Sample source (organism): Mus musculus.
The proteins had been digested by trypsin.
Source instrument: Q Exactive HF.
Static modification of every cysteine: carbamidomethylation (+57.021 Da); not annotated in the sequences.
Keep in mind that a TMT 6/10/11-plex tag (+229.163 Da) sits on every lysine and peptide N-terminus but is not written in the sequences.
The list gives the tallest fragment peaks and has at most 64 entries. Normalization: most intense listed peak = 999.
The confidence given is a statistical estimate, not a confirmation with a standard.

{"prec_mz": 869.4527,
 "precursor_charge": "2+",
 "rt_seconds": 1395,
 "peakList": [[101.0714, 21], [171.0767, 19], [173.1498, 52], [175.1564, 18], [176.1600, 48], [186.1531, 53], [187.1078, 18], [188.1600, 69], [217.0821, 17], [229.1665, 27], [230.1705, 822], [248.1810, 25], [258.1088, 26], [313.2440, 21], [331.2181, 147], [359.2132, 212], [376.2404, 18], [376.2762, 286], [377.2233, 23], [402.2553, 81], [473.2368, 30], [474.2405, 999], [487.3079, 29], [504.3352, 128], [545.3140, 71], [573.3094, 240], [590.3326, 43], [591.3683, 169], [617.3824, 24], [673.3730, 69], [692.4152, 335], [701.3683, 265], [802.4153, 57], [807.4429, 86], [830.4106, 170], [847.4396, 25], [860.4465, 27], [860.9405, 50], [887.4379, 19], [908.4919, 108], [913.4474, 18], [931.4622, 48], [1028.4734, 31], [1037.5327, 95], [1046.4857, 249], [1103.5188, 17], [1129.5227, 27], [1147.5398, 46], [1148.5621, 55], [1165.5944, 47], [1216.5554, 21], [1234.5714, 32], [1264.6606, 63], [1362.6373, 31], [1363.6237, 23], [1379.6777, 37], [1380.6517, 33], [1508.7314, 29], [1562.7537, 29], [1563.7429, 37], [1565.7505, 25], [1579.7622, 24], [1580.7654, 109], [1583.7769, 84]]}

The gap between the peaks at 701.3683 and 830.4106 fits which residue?
A residue mass of 129.0426, that of glutamate (E), matches the observed gap of 129.0423.

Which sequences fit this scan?
EDVQETDTSQK, probability 99%

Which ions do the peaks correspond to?
101.07 Q immonium | 217.08 internal-TD | 230.17 intact tag | 258.11 internal-QE | 331.22 a1 | 359.21 b1 | 376.28 y1 | 474.24 b2 | 487.31 y2-NH3 | 504.34 y2 | 545.31 a3 | 573.31 b3 | 591.37 y3 | 673.37 a4 | 692.42 y4 | 701.37 b4 | 802.42 a5 | 807.44 y5 | 830.41 b5 | 860.45 precursor-H2O++ | 860.94 precursor-NH3++ | 908.49 y6 | 913.45 b6-H2O | 931.46 b6 | 1028.47 b7-H2O | 1037.53 y7 | 1046.49 b7 | 1129.52 b8-H2O | 1147.54 b8 | 1148.56 y8-NH3 | 1165.59 y8 | 1216.56 b9-H2O | 1234.57 b9 | 1264.66 y9 | 1362.64 b10 | 1379.68 y10